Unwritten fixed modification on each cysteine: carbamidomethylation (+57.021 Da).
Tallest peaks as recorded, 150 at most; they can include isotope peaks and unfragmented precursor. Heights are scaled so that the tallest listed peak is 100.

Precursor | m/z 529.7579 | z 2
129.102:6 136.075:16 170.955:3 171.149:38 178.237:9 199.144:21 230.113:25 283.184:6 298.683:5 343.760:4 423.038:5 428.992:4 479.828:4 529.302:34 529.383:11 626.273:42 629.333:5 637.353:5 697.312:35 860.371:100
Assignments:
626.273,y5
697.312,y6
860.371,y7
199.144,b2
171.149,a2
136.075,immonium Y
Best match: VVYAGACYR - highly likely
Mods: only the fixed ones
Calculated monoisotopic mass: 1057.5015 Da
Bonds covered: 3 of 8
Observed mass: 1057.501 Da

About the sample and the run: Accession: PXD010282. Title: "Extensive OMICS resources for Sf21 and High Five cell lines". The study's record names Spodoptera frugiperda and Trichoplusia ni. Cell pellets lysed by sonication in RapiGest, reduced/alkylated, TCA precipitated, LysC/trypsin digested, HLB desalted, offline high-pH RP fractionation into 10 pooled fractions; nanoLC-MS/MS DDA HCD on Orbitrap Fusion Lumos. Sample conditions: strain: High Five; material: cells; extract: tryptic peptides, high pH reversed-phase prefractionated; method: MaxQuant Andromeda peak list, HCD FTMS. Protein digestion was performed with trypsin. Fragment m/z values are singly charged equivalents where a charge could be assigned, and as recorded otherwise.